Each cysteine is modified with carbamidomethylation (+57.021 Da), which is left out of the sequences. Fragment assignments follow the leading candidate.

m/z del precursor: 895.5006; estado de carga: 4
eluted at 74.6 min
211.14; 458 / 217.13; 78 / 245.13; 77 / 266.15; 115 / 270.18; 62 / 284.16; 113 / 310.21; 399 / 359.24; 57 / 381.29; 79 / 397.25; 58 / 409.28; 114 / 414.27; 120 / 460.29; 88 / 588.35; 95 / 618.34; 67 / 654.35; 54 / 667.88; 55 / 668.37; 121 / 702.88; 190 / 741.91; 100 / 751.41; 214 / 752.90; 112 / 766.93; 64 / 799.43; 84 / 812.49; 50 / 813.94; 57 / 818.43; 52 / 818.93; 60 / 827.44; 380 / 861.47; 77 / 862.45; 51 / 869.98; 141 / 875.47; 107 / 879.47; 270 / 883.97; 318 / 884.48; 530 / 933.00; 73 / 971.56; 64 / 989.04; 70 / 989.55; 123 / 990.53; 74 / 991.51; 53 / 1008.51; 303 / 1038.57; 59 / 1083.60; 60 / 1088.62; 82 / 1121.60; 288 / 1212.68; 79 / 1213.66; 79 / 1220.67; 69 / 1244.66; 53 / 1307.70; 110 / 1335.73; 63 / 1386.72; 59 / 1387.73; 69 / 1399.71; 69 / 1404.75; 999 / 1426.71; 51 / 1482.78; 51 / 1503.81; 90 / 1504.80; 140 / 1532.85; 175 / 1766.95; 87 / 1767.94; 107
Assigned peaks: 1404.75: y12, 884.48: b17(2+) iso1, 211.14: b2-NH3, 310.21: int PLV, 827.44: b16(2+), 883.97: b17(2+), 1008.51: y8, 1121.60: y9, 879.47: y7, 751.41: y6, 702.88: y12(2+), 989.55: b19(2+) iso1, 668.37: b13(2+), 266.15: int VPS-H2O, 409.28: int PLVV, 284.16: int VPS, 1307.70: y11, 1767.94: b17 iso1, 875.47: b17-NH3(2+), 741.91: b14(2+), 588.35: y5, 1503.81: y13, 460.29: y4, 1766.95: b17, 861.47: y7-H2O, 989.04: b19(2+), 1387.73: y12-NH3, 1220.67: y10, 1335.73: b13, 270.18: int VLG, 818.93: b16-NH3(2+), 1038.57: b20(2+), 397.25: int PSVL, 359.24: y3, 654.35: y11(2+), 818.43: b16-H2O(2+), 862.45: y7-NH3, 1482.78: b14, 812.49: b8
Sequence: KVLGN[Deamidated]SLVHESVAFNGIPLVVPSVLEQYQTALR, good
Modifications: deamidation on N5 | Formula: C163H264N42O48 | Calculated mass: 3577.9508 Da | Precursor mass error: +6.3 ppm

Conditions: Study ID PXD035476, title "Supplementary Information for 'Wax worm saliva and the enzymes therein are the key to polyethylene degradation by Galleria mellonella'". Sample organism: Galleria mellonella. Conditions of this sample: material: saliva; time: larva; medium: beeswax. Protease: trypsin. The peptides were measured on Q Exactive HF.